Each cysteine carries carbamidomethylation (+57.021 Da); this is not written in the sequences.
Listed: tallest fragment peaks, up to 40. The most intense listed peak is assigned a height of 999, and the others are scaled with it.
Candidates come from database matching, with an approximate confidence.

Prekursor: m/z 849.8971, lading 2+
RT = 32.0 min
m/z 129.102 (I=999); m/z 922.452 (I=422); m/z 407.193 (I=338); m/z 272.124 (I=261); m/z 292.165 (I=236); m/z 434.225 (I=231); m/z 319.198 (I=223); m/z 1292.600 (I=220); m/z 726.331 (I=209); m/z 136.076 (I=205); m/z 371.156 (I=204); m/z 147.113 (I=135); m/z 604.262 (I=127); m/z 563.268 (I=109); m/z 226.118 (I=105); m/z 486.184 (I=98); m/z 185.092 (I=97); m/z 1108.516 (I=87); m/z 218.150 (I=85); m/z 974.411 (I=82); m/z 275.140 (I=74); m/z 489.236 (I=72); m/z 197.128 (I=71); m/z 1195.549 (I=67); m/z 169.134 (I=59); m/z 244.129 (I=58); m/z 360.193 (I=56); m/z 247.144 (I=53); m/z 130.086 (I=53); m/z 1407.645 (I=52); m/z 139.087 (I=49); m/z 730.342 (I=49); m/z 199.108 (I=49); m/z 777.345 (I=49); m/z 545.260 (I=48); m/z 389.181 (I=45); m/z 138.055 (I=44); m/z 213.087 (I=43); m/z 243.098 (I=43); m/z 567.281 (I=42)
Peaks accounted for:
- 129.10: y1-H2O+
- 130.09: y1-NH3+
- 136.08: immonium Y
- 147.11: y1+
- 169.13: internal-PV-CO
- 185.09: internal-PS
- 197.13: internal-PV
- 213.09: internal-DP
- 218.15: y2+
- 244.13: internal-KD
- 275.14: b2-NH3+
- 292.17: b2+
- 319.20: y3+
- 360.19: internal-PVY
- 371.16: internal-PSGE
- 407.19: b3+
- 434.23: y4+
- 489.24: internal-EPVY
- 545.26: y5-H2O+
- 563.27: y5+
- 567.28: internal-PSGEPV
- 604.26: internal-PVYED
- 726.33: y6+
- 777.35: b7+
- 922.45: y8+
- 1108.52: y10+
- 1195.55: y11+
- 1292.60: y12+
Top candidate: YKDPSGEPVYEDTAK
Assignment confidence: almost certain
Next best: -
Matched intensity: 83%; Bonds covered: 11 of 14; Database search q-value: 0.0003; Protein's organism: Treponema denticola; Measured neutral mass: 1697.780 Da

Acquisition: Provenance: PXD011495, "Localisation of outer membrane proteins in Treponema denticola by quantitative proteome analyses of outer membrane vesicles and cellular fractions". Sample organism: Treponema denticola ATCC 35405. The sample: strain: ATCC 35405. Proteins were subjected to digestion with trypsin. MS2 spectra: HCD, acquired on Q Exactive.